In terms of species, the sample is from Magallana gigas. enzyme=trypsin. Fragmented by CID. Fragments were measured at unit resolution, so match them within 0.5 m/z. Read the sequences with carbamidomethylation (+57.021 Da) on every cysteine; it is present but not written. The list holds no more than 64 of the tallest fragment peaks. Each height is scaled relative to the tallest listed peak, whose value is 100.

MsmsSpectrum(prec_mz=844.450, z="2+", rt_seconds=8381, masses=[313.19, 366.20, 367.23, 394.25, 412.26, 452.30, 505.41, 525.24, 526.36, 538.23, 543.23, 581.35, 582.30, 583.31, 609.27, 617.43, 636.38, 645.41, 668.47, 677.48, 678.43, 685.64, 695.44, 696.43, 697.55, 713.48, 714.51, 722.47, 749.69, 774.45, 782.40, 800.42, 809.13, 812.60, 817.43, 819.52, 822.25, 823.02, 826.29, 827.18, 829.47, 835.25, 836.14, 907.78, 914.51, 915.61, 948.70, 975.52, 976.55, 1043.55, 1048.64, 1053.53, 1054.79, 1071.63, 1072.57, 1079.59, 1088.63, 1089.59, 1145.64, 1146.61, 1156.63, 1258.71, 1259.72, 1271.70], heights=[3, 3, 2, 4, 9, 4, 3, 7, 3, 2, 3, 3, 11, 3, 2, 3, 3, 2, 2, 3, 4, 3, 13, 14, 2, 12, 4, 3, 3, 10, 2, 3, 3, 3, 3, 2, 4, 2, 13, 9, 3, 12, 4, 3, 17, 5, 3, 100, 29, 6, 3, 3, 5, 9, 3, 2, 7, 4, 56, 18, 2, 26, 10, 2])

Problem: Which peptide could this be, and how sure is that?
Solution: ENSVIGLPELMALSSK
Estimated probability: 0.99

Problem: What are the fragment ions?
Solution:
313.19,b3-H2O
412.26,b4-H2O
505.41,y5
525.24,b5-H2O
543.23,b5
582.30,b6-H2O
636.38,y6
695.44,b7-H2O
696.43,b7-NH3
697.55,b7-NH3 M+1
713.48,b7
714.51,b7 M+1
835.25,parent-H2O 2+
975.52,y9
976.55,y9 M+1
1071.63,y10-NH3
1072.57,y10-NH3 M+1
1088.63,y10
1089.59,y10 M+1
1145.64,y11
1146.61,y11 M+1
1258.71,y12
1259.72,y12 M+1